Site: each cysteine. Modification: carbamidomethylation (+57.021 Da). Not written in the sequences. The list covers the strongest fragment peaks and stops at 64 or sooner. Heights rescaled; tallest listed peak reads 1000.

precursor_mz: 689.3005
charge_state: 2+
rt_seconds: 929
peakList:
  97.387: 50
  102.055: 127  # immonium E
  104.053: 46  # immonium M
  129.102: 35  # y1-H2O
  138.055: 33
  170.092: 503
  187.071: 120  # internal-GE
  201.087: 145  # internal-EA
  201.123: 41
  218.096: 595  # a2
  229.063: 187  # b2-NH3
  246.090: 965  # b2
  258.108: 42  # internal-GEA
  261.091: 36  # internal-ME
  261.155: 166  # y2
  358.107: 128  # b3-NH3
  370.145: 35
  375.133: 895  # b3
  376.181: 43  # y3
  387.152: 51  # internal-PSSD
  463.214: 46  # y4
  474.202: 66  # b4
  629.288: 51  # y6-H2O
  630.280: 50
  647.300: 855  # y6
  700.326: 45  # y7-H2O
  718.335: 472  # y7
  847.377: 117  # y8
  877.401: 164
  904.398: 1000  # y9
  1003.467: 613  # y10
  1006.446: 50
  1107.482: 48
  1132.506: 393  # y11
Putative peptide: NMEVGEAPSSDNK (99%)
Modified residues: none; Calculated monoisotopic mass: 1376.5878 Da; Explained intensity: 88%; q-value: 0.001; From protein: GOLD domain-containing protein (NEZAVI_LOCUS1012, A0A9P0E745); Protein positions: 108-120; Measured neutral mass: 1376.586 Da

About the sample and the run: The material is from Nezara viridula. Experimental condition: material: salivary glands; sex and stage: mature female; extract: soluble protein extract, trypsin digest. enzyme=trypsin. Acquisition was done on Q Exactive Plus.